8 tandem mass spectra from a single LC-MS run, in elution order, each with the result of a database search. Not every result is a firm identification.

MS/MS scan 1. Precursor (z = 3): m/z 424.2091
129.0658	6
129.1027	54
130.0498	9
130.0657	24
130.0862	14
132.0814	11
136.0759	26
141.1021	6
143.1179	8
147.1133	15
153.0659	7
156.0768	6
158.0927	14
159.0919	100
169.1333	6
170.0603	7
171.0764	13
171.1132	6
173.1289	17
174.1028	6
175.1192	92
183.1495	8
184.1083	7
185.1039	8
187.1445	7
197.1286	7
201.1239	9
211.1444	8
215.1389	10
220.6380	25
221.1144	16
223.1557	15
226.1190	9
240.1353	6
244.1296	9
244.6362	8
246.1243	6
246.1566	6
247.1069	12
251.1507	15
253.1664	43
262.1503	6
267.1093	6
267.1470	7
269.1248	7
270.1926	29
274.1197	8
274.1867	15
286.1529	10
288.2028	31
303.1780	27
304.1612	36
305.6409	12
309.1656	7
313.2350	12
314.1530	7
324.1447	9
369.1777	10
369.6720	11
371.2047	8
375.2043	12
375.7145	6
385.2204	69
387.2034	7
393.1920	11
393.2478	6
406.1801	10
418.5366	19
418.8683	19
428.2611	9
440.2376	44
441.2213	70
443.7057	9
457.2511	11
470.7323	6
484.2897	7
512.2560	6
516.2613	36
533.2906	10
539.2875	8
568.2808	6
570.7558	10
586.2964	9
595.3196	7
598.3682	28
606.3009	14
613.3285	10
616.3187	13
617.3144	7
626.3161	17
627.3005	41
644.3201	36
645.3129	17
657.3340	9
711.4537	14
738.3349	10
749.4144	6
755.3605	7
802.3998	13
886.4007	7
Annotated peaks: y1 +R (175.1192); y2 +Q(deam) (304.1612); y3 +H (441.2213); y3++ (221.1144); y4 +W (627.3005); y4++ (314.1530); y5 +Q (755.3605); y6 +M (886.4007); y6++ (443.7057); b2 +IR (270.1926); b3 +D (385.2204); b4 +M (516.2613); b5 +Q (644.3201); y1-NH3 (158.0927); y2-H2O (286.1529); y4-NH3++ (305.6409); y5-NH3 (738.3349); y5-NH3++ (369.6720); y8-NH3++ (570.7558); b2-NH3 (253.1664); b3-H2O++ (184.1083); p-NH3+++ (418.5366); internal HQ(deam) (267.1093); internal WH (324.1447); W immonium (159.0919); p-NH3+++ isotope (418.8683)
Best match: IRDMQWHQ(deam)R
Confidence: 0.95
Molecular formula: C54H83N19O15S
Calculated monoisotopic mass: 1269.6037 Da
Matched intensity: 46%

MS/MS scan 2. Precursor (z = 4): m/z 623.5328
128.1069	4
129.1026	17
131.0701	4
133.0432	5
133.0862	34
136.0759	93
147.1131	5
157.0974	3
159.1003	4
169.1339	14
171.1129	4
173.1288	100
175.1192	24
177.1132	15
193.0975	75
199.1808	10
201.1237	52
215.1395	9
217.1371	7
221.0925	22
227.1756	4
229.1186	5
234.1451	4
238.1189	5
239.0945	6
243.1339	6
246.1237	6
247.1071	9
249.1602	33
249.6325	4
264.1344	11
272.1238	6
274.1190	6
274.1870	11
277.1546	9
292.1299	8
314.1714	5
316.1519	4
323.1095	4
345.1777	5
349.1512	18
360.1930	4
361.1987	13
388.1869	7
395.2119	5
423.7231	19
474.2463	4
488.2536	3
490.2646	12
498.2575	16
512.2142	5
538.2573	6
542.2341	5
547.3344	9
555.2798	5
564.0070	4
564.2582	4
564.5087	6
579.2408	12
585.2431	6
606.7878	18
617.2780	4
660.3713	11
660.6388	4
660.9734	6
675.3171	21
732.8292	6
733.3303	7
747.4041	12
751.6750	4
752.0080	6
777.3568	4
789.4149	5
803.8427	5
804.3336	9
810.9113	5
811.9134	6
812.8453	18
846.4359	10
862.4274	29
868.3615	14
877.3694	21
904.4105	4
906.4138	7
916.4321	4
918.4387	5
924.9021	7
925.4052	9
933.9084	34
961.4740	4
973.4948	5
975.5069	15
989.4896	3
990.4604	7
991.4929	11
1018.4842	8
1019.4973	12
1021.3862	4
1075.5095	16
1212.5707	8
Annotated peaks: y1 +R (175.1192); y2 +W (361.1987); y3 +H (498.2575); y3++ (249.6325); y5 +YK(cam) (846.4359); y5++ (423.7231); y6 +D (961.4740); y7 +G (1018.4842); y8 +G (1075.5095); y8++ (538.2573); y9 +H (1212.5707); y9++ (606.7878); y10++ +H (675.3171); y11++ +D (732.8292); y12++ +C(cam) (812.8453); y12+++ (542.2341); y13++ +E (877.3694); y13+++ (585.2431); y14++ +L (933.9084); y15++ +I (990.4604); y15+++ (660.6388); b2 +GY (221.0925); b3 +Q (349.1512); b4 +Y (512.2142); y12-H2O++ (803.8427); y12-NH3++ (804.3336); y13-H2O++ (868.3615); y14-H2O++ (924.9021); a2 (193.0975); internal IL-CO (199.1808); internal LE-CO (215.1395); internal IL (227.1756); internal LE (243.1339); internal YI-CO (249.1602); internal YQ-CO (264.1344); internal YI (277.1546); internal YQ (292.1299); C(cam) immonium (133.0432); Y immonium (136.0759); y15+++ isotope (660.9734); y11++ isotope (733.3303); y14-H2O++ isotope (925.4052)
Best match: GYQYILEC(cam)DHHGGDYK(cam)HWR
Confidence: 0.55
Alternatives: GYQYILEC(cam)DHHGGD(cam)YKHWR (confidence 0.15)

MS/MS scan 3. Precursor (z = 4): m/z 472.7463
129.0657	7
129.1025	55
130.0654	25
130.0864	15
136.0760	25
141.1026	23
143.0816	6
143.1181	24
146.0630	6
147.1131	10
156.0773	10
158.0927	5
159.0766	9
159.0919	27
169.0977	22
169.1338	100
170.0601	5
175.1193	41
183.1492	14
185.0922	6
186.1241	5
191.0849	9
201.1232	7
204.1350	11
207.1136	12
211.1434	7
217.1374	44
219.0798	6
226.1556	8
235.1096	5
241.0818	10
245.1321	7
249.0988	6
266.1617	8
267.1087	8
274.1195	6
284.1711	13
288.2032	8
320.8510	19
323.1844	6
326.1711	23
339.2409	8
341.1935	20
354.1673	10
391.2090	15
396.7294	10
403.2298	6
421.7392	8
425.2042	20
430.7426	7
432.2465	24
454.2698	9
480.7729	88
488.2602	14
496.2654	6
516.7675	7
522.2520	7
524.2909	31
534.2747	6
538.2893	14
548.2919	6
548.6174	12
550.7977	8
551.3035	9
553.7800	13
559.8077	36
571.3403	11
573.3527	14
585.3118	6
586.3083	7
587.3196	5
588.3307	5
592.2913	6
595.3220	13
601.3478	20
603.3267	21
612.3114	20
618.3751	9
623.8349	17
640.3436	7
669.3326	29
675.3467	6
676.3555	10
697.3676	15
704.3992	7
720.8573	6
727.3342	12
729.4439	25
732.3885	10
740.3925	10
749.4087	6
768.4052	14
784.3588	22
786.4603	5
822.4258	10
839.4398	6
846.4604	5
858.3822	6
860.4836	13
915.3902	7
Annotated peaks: y1 +K (147.1131); y2 +H (284.1711); y3++ +E (207.1136); y5 +AQ (612.3114); y6 +D (727.3342); y7 +M (858.3822); y8++ +K(cam) (522.2520); y13++ (822.4258); y13+++ (548.6174); y14+++ +M (592.2913); b2 +LM (245.1321); b6 (732.3885); y1-H2O (129.1025); y1-NH3 (130.0864); y2-H2O (266.1617); a2 (217.1374)
Best match: LMSFRPIK(cam)MDAQEHK
Confidence: 0.20
Alternatives: LMSFRPIKMDAQEH(cam)K (confidence 0.10); LMSFRPIKMD(cam)AQEHK (confidence 0.05)

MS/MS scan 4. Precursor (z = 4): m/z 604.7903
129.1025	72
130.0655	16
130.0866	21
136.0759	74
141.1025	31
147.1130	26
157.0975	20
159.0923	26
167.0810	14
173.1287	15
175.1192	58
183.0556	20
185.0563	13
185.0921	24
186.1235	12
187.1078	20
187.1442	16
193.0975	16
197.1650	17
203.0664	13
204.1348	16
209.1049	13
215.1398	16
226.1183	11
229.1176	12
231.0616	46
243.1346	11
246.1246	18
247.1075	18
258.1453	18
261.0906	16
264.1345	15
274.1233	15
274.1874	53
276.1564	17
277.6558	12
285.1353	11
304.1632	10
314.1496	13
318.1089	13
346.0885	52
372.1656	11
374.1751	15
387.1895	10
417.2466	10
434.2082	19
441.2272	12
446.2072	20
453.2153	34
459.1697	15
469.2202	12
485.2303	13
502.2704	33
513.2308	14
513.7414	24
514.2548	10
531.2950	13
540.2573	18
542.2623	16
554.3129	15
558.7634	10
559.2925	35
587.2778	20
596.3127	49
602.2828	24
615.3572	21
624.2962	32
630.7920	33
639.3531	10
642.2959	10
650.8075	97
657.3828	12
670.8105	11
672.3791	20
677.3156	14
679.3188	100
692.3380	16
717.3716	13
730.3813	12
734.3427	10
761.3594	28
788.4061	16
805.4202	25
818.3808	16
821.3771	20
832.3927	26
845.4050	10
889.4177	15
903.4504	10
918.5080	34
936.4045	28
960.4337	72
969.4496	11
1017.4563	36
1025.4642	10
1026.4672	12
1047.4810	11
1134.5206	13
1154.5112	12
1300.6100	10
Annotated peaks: y1 +K (147.1130); y2 +E (276.1564); y5 +GYQ (624.2962); y6 +H (761.3594); y7 +A (832.3927); y8 +H (969.4496); y8++ (485.2303); y10++ +SF (602.2828); y11+++ +P (434.2082); b3 +K(cam)ME (446.2072); b4 +I (559.2925); b5 +I (672.3791); b8 +DDD (1017.4563); b9++ +V (558.7634); b11 +PS (1300.6100); b11++ (650.8075); y1-H2O (129.1025); y1-NH3 (130.0866); y2-H2O (258.1453); y2-NH3++ (130.0655); y3-NH3 (387.1895); b4-NH3 (542.2623); b11-NH3++ (642.2959); a4 (531.2950); internal DDD (346.0885); internal SFH (372.1656); internal MEI (374.1751); internal IDDD (459.1697); internal PSFH (469.2202); internal PSFHA (540.2573); internal PSFHAH (677.3156); Y immonium (136.0759)
Best match: K(cam)MEIIDDDVPSFHAHGYQEK
Confidence: 0.25
Alternatives: (cam)-KMEIIDDDVPSFHAHGYQEK (confidence 0.20); KMEIIDDD(cam)VPSFHAHGYQEK (confidence 0.15)

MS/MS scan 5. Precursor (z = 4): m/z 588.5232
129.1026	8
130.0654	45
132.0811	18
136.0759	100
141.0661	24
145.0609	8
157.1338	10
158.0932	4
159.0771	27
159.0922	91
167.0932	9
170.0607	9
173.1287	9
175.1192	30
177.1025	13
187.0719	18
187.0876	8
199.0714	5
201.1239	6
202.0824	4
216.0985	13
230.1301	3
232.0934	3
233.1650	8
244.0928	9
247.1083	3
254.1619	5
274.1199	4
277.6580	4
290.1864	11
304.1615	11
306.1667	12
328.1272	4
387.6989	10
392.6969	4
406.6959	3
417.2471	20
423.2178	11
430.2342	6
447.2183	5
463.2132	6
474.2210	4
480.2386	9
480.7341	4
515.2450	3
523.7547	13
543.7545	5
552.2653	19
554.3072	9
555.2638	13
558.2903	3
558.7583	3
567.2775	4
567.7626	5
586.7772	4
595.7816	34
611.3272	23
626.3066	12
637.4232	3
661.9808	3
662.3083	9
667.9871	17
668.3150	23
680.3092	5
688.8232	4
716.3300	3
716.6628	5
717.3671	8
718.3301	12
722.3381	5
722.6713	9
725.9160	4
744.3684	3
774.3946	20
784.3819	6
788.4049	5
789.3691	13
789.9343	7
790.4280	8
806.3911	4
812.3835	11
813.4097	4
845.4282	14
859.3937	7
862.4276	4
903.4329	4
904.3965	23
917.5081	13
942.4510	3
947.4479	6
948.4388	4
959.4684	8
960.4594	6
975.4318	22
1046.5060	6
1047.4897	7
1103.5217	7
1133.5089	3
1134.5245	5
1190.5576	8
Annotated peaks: y1 +R (175.1192); y2 +E (304.1615); y3 +I (417.2471); y4 +H(cam) (611.3272); y4++ (306.1667); y5 +Y (774.3946); y5++ (387.6989); y6 +A (845.4282); y6++ (423.2178); y7 +N (959.4684); y7++ (480.2386); y8 +S (1046.5060); y8++ (523.7547); y9 +G (1103.5217); y9++ (552.2653); y10 +S (1190.5576); y10++ (595.7816); y11++ +W (688.8232); y16+++ (667.9871); y17+++ +Y (722.3381); b2 +GE (187.0719); b6 (789.3691); b7 +D (904.3965); b8 +A (975.4318); y1-NH3 (158.0932); y7-NH3 (942.4510); y8-NH3++ (515.2450); y9-NH3++ (543.7545); y10-H2O++ (586.7772); y11-NH3++ (680.3092); a2 (159.0771); internal SG (145.0609); internal SN (202.0824); internal SGS (232.0934); internal PR (254.1619); internal WS (274.1199); internal PRWDA (626.3066); internal PRWDAW (812.3835); Y immonium (136.0759); W immonium (159.0922); y17+++ isotope (722.6713)
Best match: GEYPRWDAWSGSNAYH(cam)IER
Confidence: 0.75

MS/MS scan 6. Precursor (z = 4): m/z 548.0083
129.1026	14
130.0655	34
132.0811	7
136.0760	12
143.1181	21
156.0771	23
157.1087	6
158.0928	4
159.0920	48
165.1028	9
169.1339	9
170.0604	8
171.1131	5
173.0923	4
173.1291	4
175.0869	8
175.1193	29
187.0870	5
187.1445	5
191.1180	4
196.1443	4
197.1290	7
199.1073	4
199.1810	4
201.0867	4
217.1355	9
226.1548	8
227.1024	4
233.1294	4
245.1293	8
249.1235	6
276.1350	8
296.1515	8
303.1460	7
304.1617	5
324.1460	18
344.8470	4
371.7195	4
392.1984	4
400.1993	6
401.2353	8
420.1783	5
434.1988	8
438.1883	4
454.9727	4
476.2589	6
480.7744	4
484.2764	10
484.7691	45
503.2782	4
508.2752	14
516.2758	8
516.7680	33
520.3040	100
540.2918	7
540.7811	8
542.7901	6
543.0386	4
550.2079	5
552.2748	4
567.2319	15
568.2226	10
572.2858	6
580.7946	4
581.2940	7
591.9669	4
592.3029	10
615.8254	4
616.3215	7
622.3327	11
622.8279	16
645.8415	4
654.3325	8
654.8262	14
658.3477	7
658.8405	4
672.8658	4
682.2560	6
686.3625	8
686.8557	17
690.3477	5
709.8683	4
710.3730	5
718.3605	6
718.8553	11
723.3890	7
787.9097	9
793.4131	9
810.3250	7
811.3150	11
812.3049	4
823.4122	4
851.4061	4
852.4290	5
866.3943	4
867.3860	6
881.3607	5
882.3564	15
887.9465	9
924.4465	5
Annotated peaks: y1 +R (175.1193); y8++ (516.7680); y8+++ (344.8470); y9++ +Q(deam) (581.2940); y10++ +F (654.8262); y11++ +A (690.3477); y12++ +G (718.8553); b2 +HW (324.1460); b3 +N (438.1883); b4 +E (567.2319); b6 +WG (810.3250); b7 +A (881.3607); y1-H2O (157.1087); y1-NH3 (158.0928); y8-CH4SO++ (484.7691); y9-H2O++ (572.2858); y10-CH4SO++ (622.8279); y12-CH4SO++ (686.8557); y15-H2O++ (924.4465); b3-H2O (420.1783); b4-NH3 (550.2079); a2 (296.1515); internal GAF (276.1350); W immonium (159.0920)
Best match: HWNEWGAFQ(deam)PQM(ox)Q(deam)SLRR
Confidence: 0.40
Alternatives: HWNEWGAFQ(deam)PQ(deam)M(ox)QSLRR (confidence 0.35)

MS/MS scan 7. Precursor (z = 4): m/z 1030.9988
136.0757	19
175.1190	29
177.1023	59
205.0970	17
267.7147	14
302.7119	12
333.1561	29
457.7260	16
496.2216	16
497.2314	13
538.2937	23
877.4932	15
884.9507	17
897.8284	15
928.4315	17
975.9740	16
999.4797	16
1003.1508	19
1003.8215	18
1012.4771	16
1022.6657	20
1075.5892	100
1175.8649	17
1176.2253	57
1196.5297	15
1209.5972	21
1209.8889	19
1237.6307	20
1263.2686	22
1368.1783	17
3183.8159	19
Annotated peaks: y1 +R (175.1190); y7 (877.4932); y9 +PT (1075.5892); y9++ (538.2937); y20++ (1237.6307); y25+++ (1003.1508); b2 +GF (205.0970); b3 +Q (333.1561); b4 +Y (496.2216); a2 (177.1023); Y immonium (136.0757)
Best match: GFQYVLEC(cam)DHHSGDYKHFREWGSHAPTFQVQSIR selected as M+2
Confidence: 0.60

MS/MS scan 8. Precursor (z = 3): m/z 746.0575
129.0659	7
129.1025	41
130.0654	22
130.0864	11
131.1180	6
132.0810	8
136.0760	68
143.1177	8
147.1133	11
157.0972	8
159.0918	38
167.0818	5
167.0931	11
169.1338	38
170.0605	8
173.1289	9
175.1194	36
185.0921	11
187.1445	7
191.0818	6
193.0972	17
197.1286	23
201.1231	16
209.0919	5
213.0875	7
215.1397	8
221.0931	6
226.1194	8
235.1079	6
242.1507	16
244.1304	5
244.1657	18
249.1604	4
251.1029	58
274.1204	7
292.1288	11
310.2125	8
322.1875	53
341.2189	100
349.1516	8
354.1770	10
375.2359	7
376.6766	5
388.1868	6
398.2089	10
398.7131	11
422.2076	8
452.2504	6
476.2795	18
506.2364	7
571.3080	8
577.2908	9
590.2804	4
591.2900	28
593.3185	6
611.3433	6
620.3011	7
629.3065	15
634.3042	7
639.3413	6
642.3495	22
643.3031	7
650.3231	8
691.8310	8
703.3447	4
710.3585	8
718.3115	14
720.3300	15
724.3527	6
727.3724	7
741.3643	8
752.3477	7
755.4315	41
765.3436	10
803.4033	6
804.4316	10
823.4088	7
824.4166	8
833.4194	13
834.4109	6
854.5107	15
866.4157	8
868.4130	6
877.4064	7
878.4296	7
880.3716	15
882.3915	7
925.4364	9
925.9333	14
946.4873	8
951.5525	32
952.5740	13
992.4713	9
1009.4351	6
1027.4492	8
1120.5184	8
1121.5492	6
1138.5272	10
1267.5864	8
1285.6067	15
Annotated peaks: y1 +K (147.1133); y2 +P (244.1657); y3 +P (341.2189); y5 +TE (571.3080); y6 +A (642.3495); y7 +L (755.4315); y8 +V (854.5107); y9 +P (951.5525); y9++ (476.2795); b2 +DK (244.1304); b5 +QWH(cam) (752.3477); b5++ (376.6766); b9 (1138.5272); b10 +F (1285.6067); b10++ (643.3031); b11++ +P (691.8310); b12++ +V (741.3643); b14++ +LA (833.4194); y1-H2O (129.1025); y1-NH3 (130.0864); y4-H2O (452.2504); b2-H2O (226.1194); b3-H2O (354.1770); b9-H2O (1120.5184); b10-H2O (1267.5864); b10-H2O++ (634.3042); b14-H2O++ (824.4166); a5 (724.3527); internal GSF-H2O (274.1204); internal GSF (292.1288); internal PVL (310.2125); internal PVLATE (611.3433); W immonium (159.0918)
Best match: DKQWH(cam)LEGSFPVLATEPPK
Confidence: 0.70

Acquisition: Biological source: Homo sapiens. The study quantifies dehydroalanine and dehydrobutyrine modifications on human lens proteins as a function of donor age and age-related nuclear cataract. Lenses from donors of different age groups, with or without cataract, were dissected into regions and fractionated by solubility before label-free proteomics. Recorded for this sample: material: lens fiber cells; extract: urea-insoluble fraction; lens region: cortex. Proteins were digested with trypsin. Instrument and fragmentation method: Q Exactive, HCD.